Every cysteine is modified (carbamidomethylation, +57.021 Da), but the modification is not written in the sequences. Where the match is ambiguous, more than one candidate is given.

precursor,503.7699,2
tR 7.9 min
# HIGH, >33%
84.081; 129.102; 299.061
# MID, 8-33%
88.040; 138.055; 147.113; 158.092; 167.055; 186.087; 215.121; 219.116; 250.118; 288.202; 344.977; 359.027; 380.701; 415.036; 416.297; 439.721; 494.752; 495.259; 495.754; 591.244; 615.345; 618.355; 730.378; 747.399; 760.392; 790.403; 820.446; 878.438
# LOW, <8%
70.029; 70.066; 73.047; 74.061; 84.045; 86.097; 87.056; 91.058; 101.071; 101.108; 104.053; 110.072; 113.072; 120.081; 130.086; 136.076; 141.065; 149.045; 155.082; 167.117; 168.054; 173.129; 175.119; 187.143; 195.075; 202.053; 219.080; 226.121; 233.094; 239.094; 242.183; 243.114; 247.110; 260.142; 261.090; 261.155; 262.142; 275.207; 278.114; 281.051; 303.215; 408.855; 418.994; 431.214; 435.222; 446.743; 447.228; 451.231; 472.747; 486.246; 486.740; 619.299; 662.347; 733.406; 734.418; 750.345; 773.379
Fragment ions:
m/z 147.113: y1 +K
m/z 303.215: y2 +R
m/z 416.297: y3 +I
m/z 618.355: y5 +SD
m/z 747.399: y6 +E
m/z 878.438: y7 +M
m/z 439.721: y7++
m/z 260.142: b2 +KM
m/z 591.244: b5 +ESD
m/z 129.102: y1-H2O
m/z 130.086: y1-NH3
m/z 730.378: y6-NH3
m/z 431.214: y7-NH3++
m/z 243.114: b2-NH3
m/z 101.108: a1
m/z 495.259: prec-NH3++
m/z 84.045: imm(E-H2O)
m/z 84.081: imm(K-NH3)
m/z 86.097: imm(L/I)
m/z 88.040: imm(D)
m/z 104.053: imm(M)
Possible peptides:
1. KMESDIRK	99%
Chemical formula: C41H75N13O14S; Monoisotopic mass: 1005.5277 Da; Error: -2.4 ppm; Cleavages seen: 6 of 7; Precursor neutral mass: 1005.525 Da

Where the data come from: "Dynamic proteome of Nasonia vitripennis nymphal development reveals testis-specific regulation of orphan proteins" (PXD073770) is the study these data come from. The sample analysed here came from Nasonia vitripennis. Cleavage enzyme: trypsin. Instrument | Q Exactive HF.